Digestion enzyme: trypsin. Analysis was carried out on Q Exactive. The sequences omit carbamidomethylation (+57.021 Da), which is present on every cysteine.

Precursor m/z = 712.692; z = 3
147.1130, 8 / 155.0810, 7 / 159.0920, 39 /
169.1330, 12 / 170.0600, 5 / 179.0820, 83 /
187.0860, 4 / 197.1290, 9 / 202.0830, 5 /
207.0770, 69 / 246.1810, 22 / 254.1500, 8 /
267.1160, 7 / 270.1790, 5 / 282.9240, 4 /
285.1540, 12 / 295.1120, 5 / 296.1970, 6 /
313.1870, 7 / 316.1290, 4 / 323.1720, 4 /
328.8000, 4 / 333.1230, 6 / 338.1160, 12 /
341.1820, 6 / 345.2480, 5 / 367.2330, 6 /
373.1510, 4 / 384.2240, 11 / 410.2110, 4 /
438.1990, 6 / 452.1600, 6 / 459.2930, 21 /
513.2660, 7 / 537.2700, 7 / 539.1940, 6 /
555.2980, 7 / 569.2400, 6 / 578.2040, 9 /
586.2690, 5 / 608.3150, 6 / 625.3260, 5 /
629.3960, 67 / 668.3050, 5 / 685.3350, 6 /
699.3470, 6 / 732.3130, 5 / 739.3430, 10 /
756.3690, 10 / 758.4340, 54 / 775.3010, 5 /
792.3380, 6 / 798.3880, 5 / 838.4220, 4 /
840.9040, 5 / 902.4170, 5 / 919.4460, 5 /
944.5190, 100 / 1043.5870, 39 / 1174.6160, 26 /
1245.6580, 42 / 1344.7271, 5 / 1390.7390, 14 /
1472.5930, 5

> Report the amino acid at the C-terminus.
Lysine (K).

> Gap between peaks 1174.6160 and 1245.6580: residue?
That is a gap of 71.0420, so it matches alanine (A) (residue mass 71.0371).

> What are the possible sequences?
{"[Carbamyl]-YMNSGPVVAMVWEGLNVVK": "strong, 90%"}

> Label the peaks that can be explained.
ion	m/z
y1	147.11
y2	246.18
y3	345.25
y4	459.29
y6	629.40
y7	758.43
y8	944.52
y9	1043.59
y10	1174.62
y11	1245.66
y12	1344.73
b1	207.08
b2	338.12
b3	452.16
b4	539.19
b7	792.34
b5-H2O	578.20
b7-NH3	775.30
a1	179.08
internal GP	155.08
internal PV-CO	169.13
internal PV	197.13
internal NS	202.08
internal GPV	254.15
internal VVA	270.18
internal GLN	285.15
internal PVV	296.20
internal NVV	313.19
internal WE	316.13
internal MNS	333.12
internal SGPV	341.18
internal PVVA	367.23
internal WEG	373.15
internal GLNV	384.22
immonium W	159.09

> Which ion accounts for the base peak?
m/z 944.5190, ion y8, the last 8 residues (WEGLNVVK), charge 1+.

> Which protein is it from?
Nucleoside diphosphate kinase B (Nme2, P19804), residues 67 to 85.

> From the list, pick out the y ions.
y1, y2, y3, y4, y6, y7, y8, y9, y10, y11 and y12.